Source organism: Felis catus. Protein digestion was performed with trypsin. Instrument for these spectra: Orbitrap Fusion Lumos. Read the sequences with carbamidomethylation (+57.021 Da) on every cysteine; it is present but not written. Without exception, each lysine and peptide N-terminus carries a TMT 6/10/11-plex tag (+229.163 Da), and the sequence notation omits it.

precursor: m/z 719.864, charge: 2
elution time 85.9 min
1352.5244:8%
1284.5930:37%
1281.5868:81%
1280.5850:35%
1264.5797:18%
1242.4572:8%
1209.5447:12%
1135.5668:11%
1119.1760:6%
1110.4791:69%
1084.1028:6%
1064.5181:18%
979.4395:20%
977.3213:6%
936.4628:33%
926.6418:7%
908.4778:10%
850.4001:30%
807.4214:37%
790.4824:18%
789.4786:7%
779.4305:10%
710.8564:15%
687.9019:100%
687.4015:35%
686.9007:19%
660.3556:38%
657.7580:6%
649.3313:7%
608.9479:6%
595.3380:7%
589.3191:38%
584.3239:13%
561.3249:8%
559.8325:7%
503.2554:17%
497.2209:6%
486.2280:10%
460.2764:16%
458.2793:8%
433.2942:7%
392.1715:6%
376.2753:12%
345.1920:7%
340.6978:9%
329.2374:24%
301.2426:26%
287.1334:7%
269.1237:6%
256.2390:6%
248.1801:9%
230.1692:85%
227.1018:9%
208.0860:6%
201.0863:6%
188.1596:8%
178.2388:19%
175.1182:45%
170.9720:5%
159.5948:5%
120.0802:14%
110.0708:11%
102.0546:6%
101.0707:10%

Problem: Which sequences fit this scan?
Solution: VMEAFEQAER (99%)

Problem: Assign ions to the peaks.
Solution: 175.1182 = y1, 503.2554 = y4, 850.4001 = y7, 979.4395 = y8, 1110.4791 = y9, 329.2374 = b1, 460.2764 = b2, 589.3191 = b3, 660.3556 = b4, 807.4214 = b5, 936.4628 = b6, 1064.5181 = b7, 1135.5668 = b8, 287.1334 = y2-NH3, 486.2280 = y4-NH3, 301.2426 = a1, 561.3249 = a3, 779.4305 = a5, 710.8564 = precursor-H2O++, 101.0707 = imm(Q), 102.0546 = imm(E), 120.0802 = imm(F), 230.1692 = whole tag